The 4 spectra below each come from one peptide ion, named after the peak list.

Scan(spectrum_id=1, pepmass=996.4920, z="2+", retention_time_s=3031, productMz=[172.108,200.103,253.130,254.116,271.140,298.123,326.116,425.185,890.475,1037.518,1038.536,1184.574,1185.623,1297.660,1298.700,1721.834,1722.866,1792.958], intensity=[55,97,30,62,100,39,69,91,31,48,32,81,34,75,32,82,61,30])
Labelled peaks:
y9+ 1037.52
y10+ +F 1184.57
y11+ +L 1297.66
y14+ +PC[+125.0477]V 1721.83
b2+ +QA 200.10
b3+ +A 271.14
b3-H2O+ 253.13
b3-NH3+ 254.12
a2+ 172.11
internal PC[+125.0477]-CO 298.12
internal PC[+125.0477] 326.12
internal PC[+125.0477]V 425.19
Candidate: QAAPC[+125.0477]VLFFDELDSIAK (90%)

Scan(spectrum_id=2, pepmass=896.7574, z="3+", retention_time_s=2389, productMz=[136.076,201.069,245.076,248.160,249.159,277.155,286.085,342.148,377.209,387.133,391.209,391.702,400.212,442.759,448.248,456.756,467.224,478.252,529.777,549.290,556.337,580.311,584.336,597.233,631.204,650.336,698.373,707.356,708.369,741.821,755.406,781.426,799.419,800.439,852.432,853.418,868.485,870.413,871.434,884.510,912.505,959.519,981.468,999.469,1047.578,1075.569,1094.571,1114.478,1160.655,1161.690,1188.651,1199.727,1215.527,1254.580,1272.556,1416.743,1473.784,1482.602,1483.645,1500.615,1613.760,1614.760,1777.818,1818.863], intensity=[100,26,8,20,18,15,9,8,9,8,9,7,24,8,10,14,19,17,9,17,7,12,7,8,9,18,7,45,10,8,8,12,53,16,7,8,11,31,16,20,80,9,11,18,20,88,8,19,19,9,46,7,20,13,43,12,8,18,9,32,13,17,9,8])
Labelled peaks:
y2+ +TK 248.16
y4+ +TE 478.25
y5+ +A 549.29
y6+ +T 650.34
y7+ +G 707.36
y8+ +Y 870.41
y9+ +E 999.47
y10+ +D 1114.48
y11+ +T 1215.53
y12+ +G 1272.56
y13+ +C[+125.0477] 1500.62
b4+ 584.34
b5+ +N 698.37
b6+ +T 799.42
b6++ 400.21
b7+ +L 912.51
b7++ 456.76
b8+ +Y 1075.57
b9+ +L 1188.65
b14+ 1818.86
y13-H2O+ 1482.60
b6-H2O++ 391.21
b6-NH3++ 391.70
b7-NH3++ 448.25
b8-NH3++ 529.78
a4+ 556.34
a7+ 884.51
a8+ 1047.58
a9+ 1160.66
internal DE 245.08
internal LY-CO 249.16
internal LY 277.16
internal C[+125.0477]G 286.09
internal LC[+125.0477] 342.15
internal C[+125.0477]GT 387.13
immonium Y 136.08
Candidate: LRQWNTLYLC[+125.0477]GTDEYGTATETK (90%)

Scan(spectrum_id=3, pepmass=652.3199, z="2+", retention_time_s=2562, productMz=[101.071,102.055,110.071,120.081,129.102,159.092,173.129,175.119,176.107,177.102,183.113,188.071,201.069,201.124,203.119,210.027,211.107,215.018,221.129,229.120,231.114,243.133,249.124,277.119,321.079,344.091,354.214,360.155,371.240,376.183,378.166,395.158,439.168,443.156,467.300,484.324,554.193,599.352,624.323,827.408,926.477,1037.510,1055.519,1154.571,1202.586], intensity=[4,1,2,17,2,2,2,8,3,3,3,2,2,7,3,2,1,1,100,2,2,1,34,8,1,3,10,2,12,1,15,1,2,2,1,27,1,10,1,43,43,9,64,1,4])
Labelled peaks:
y1+ +R 175.12
y3+ +PV 371.24
y4+ +L 484.32
y5+ +D 599.35
y6+ +C[+125.0477] 827.41
y7+ +V 926.48
y8+ +E 1055.52
y9+ +F 1202.59
b2+ +TF 249.12
b3+ +E 378.17
y3-NH3+ 354.21
y4-NH3+ 467.30
y8-H2O+ 1037.51
b2-H2O+ 231.11
b3-H2O+ 360.16
a2+ 221.13
internal EV-CO 201.12
internal EV-H2O 211.11
internal EV 229.12
internal FE 277.12
internal C[+125.0477]D 344.09
internal VC[+125.0477]D 443.16
immonium E 102.06
immonium F 120.08
Candidate: TFEVC[+125.0477]DLPVR (90%)

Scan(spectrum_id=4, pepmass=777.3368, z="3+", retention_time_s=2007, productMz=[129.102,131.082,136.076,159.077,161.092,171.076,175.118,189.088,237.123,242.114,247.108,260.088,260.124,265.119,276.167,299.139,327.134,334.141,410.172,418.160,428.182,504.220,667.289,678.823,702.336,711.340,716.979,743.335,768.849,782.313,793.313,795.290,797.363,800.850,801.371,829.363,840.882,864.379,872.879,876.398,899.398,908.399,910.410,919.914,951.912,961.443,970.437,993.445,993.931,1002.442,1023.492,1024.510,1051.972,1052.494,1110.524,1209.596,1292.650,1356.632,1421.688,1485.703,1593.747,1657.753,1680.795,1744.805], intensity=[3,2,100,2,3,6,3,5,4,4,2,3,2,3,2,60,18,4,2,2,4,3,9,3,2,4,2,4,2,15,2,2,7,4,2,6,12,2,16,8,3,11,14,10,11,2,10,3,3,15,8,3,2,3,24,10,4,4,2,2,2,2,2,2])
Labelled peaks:
y1+ +R 175.12
y2+ +T 276.17
y3+ +C[+125.0477] 504.22
y4+ +Y 667.29
y5+ +D 782.31
y6+ +K 910.41
y7+ +L 1023.49
y8+ +S 1110.52
y9+ +V 1209.60
y10+ +M[+15.9949] 1356.63
y10++ 678.82
y11++ +E 743.34
y12++ +D 800.85
y13++ +G 829.36
y14++ +S 872.88
y15++ +A 908.40
y16++ +S 951.91
y17++ +T 1002.44
b2+ +YY 327.13
b3+ +T 428.18
y11-CH4SO++ 711.34
y12-CH4SO++ 768.85
y13-CH4SO++ 797.36
y14-CH4SO++ 840.88
y14-NH3++ 864.38
y15-CH4SO++ 876.40
y15-H2O++ 899.40
y16-CH4SO++ 919.91
y17-CH4SO++ 970.44
y17-H2O++ 993.45
y17-NH3++ 993.93
b3-H2O+ 410.17
a2+ 299.14
internal SA-CO 131.08
internal SA 159.08
internal TS-CO 161.09
internal TS-H2O 171.08
internal TS 189.09
internal YT-CO 237.12
internal TSA-H2O 242.11
internal YT-H2O 247.11
internal SGD 260.09
internal TSA 260.12
internal YT 265.12
internal M[+15.9949]VS 334.14
immonium Y 136.08
Candidate: YYTSASGDEM[+15.9949]VSLKDYC[+125.0477]TR (90%)

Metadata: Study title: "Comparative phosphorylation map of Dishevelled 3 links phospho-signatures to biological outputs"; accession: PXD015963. organism=Homo sapiens. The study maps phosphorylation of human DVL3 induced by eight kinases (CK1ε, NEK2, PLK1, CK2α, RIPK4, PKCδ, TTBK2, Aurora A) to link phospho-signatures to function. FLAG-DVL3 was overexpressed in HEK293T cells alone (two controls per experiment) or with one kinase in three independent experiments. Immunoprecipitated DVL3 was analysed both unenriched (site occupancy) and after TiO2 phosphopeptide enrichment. Proteins were cut into peptides with trypsin. Recorded with HCD fragmentation (instrument: LTQ Orbitrap Elite).